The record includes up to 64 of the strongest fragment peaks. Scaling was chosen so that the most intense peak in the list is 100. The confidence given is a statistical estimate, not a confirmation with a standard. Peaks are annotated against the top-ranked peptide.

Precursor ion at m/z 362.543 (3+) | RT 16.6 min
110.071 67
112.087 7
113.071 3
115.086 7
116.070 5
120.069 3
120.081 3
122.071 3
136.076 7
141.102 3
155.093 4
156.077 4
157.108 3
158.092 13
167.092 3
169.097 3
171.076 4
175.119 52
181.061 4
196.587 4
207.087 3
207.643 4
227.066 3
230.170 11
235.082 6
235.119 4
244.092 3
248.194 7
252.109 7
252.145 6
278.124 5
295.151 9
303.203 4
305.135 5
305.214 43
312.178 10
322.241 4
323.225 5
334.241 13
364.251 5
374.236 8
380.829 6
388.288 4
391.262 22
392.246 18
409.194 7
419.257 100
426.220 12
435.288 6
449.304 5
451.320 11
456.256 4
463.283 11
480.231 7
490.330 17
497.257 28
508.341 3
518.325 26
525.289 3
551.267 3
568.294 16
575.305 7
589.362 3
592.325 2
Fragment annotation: 175.12 y1+ | 312.18 y2+ | 426.22 y3+ | 497.26 y4+ | 568.29 y5+ | 419.26 b1+ | 518.33 b2+ | 589.36 b3+ | 456.26 b6++ | 157.11 y1-H2O+ | 158.09 y1-NH3+ | 295.15 y2-NH3+ | 409.19 y3-NH3+ | 480.23 y4-NH3+ | 551.27 y5-NH3+ | 391.26 a1+ | 490.33 a2+ | 252.11 int(NH) | 110.07 immonium H | 112.09 immonium R-NH3 | 305.21 cleaved tag
Top hit: [+304.2071]-NVAANHR 99%
Mods: a TMTpro tag on the N-terminus
Formula: C39[13C]7H77N15[15N]2O13
Calculated monoisotopic mass: 1084.6062 Da
Intensity explained: 66%
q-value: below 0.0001
Organism: Mus musculus
Residues the ladder does not order: none

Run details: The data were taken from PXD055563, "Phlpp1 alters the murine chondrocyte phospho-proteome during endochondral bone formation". The sample was taken from Mus musculus. Conditions of this sample: material: chondrocytes; extract: total protein (unenriched); fraction: 09. The proteins were cleaved with trypsin. The experiment used Orbitrap Fusion Lumos as its mass spectrometer.